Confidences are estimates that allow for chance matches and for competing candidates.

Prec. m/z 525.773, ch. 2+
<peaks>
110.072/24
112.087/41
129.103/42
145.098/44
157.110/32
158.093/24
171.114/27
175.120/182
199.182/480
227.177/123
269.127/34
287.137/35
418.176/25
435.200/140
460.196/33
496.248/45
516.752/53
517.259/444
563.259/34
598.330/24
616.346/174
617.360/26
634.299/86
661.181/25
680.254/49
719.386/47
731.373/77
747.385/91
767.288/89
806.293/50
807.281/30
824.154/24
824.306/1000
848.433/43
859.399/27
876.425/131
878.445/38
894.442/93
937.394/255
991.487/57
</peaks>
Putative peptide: RYDQAIER
Confidence: 0.99
PTMs: none
Formula: C44H71N15O15
Monoisotopic mass: 1049.5254 Da
Intensity explained: 41%
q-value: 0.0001
Source protein: Glucosamine-6-phosphate deaminase (nagB, A0A8S0W452)
Organism: Acididesulfobacillus acetoxydans
Precursor neutral mass: 1049.531 Da
Residues the ladder does not order: none
Fragment annotation: immonium R-NH3 (112.087); y1-H2O (157.110); y1-NH3 (158.093); y1 (175.120); y2-NH3 (287.137); b3-NH3 (418.176); b3 (435.200); precursor-NH3^2+ (517.259); b4 (563.259); y5-H2O (598.330); y5 (616.346); b5 (634.299); a6 (719.386); y6 (731.373); b6 (747.385); a7 (848.433); b7-NH3 (859.399); b7 (876.425); y7 (894.442)

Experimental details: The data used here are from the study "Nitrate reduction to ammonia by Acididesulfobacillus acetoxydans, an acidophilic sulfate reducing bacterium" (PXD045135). Sample species: Acididesulfobacillus acetoxydans. Sample details: strain: DSM 29876; material: cells; medium: anoxic basal medium with glycerol and yeast extract; time: mid-exponential phase; treatment: sulfate as electron acceptor (20 mM sulfate). Proteins were subjected to digestion with trypsin. Recorded with HCD fragmentation (instrument: Orbitrap Exploris 480).